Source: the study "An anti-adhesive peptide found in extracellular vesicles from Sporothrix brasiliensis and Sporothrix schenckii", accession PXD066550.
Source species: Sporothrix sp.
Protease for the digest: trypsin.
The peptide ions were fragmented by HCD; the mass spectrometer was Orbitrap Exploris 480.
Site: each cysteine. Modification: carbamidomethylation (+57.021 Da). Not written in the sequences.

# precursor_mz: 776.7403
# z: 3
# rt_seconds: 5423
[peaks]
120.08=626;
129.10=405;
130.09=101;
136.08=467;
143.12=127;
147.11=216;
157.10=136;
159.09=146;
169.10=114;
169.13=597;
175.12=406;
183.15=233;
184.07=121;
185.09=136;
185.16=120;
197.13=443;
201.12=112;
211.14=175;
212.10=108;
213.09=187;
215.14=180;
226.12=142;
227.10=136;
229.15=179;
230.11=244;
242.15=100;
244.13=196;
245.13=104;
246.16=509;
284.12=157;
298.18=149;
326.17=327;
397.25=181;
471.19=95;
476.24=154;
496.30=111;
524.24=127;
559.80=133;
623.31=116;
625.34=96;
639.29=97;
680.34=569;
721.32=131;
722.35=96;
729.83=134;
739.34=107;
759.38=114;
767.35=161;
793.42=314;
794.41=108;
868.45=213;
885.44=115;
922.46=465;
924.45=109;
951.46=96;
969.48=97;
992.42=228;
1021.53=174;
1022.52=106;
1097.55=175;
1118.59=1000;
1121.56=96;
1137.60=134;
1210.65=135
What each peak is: [(136.08, "immonium Y"), (157.10, "a2+"), (169.13, "int(PV-CO)"), (175.12, "y1+"), (183.15, "int(PL-CO)"), (185.09, "b2+"), (197.13, "int(PV)"), (211.14, "int(PL)"), (212.10, "int(TQ-H2O)"), (230.11, "int(TQ)"), (242.15, "int(QL)"), (246.16, "y2+"), (298.18, "b3+"), (326.17, "int(PVE)"), (397.25, "b4+"), (524.24, "y4+"), (559.80, "y10++"), (623.31, "y5+"), (680.34, "y6+"), (793.42, "y7+"), (868.45, "b8+"), (922.46, "y8+"), (969.48, "b9+"), (1021.53, "y9+"), (1097.55, "b10+"), (1118.59, "y10+"), (1210.65, "b11+")]
Assignment: SPLVVENETQLPVEIGVYDAR (high)
PTMs: none; Calculated monoisotopic mass: 2327.2009 Da; Error: -0.8 ppm; Intensity explained: 58%; Protein match: Vacuolar protein sorting-associated protein 13 (VPS13, A0ABP0CE24); Location: 2160-2180